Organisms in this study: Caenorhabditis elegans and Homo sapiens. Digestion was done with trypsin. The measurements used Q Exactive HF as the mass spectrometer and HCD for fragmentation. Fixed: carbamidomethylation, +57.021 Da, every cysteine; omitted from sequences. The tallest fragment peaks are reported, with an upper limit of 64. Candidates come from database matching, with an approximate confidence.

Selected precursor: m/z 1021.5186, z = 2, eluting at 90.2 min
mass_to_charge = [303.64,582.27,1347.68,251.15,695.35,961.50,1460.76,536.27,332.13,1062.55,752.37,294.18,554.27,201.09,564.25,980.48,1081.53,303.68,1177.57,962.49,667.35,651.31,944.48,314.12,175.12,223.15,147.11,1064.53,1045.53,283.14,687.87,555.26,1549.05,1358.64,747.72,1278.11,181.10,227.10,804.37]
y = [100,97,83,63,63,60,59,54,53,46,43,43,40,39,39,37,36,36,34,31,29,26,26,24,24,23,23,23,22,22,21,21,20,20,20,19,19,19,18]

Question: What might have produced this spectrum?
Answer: {"EAMLHLGIDTPTQNNIFK": "99%"}

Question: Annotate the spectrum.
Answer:
147.11: y1
201.09: b2
223.15: internal LH-CO
251.15: internal LH
294.18: y2
314.12: b3-H2O
332.13: b3
554.27: a5
564.25: b5-H2O
582.27: b5
667.35: a6
695.35: b6
752.37: b7
944.48: y8-NH3
961.50: y8
980.48: b9
1045.53: y9-NH3
1062.55: y9
1081.53: b10
1177.57: y10
1347.68: y12
1460.76: y13

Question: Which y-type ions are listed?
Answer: y1, y2, y8, y9, y10, y12 and y13.